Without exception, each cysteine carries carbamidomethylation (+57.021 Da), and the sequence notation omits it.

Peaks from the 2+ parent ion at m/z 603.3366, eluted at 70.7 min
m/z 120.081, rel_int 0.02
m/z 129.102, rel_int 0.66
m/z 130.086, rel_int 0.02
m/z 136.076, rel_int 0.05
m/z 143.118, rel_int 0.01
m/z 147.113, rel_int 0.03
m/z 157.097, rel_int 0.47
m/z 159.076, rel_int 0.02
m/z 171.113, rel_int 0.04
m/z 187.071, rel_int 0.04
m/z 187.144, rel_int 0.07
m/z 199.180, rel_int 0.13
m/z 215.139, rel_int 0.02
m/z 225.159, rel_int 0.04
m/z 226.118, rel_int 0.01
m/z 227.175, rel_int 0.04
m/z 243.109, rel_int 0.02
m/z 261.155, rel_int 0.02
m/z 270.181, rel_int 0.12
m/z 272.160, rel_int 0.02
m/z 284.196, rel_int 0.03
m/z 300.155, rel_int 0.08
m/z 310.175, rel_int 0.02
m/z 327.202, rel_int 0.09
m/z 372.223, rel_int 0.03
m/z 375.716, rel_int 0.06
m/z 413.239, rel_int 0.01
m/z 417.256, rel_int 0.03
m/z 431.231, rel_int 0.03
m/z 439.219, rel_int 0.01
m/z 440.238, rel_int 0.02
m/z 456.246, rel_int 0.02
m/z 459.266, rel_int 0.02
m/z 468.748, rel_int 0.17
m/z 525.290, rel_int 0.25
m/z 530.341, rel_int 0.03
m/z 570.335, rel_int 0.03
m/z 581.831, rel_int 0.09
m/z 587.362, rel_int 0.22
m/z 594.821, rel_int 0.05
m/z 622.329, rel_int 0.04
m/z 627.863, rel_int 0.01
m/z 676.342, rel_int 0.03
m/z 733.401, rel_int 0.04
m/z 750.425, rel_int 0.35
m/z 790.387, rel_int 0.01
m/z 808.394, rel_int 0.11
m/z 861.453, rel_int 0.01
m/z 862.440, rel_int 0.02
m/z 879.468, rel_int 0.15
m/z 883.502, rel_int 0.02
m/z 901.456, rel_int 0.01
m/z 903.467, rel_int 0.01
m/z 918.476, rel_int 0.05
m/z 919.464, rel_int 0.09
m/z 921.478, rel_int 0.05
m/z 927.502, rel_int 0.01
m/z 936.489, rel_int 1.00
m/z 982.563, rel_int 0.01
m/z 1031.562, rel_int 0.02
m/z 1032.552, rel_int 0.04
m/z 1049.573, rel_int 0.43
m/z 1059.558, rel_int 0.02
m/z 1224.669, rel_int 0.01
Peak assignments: y1 +K at 147.113, y2 +N at 261.155, y3 +R at 417.256, y4 +L at 530.341, y5 +G at 587.362, y6 +Y at 750.425, y6++ at 375.716, y7 +E at 879.468, y7++ at 440.238, y8 +G at 936.489, y8++ at 468.748, y9 +I at 1049.573, y9++ at 525.290, b1 +(+43.01)-I at 157.097, b2 +I at 270.181, b3 +G at 327.202, b4 +E at 456.246, b9 at 1059.558, y1-NH3 at 130.086, y5-NH3 at 570.335, y6-NH3 at 733.401, y7-H2O at 861.453, y7-NH3 at 862.440, y7-H2O++ at 431.231, y8-H2O at 918.476, y8-NH3 at 919.464, y9-H2O at 1031.562, y9-NH3 at 1032.552, b8-H2O at 927.502, a1 at 129.102, precursor-NH3++ at 594.821, internal-IG-CO at 143.118, internal-GE-CO at 159.076, internal-IG at 171.113, internal-GE at 187.071, internal-IGE at 300.155, imm(Y) at 136.076
Candidates, best first:
- (+43.01)-IIGEYGLRNK (favoured)
- (+43.01)-LIGEYGLRNK (outside chance)
Measured neutral mass: 1204.659 Da

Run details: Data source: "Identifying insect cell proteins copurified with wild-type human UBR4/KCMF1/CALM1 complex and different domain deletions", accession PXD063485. Derived from Trichoplusia ni. Conditions of this sample: strain: High Five cells; material: purified recombinant human UBR4/KCMF1/CALM1 complex with copurified insect proteins; extract: HisTrap affinity and size-exclusion purification. The protease here was trypsin. The measurements used Orbitrap Exploris 480 as the mass spectrometer and HCD for fragmentation.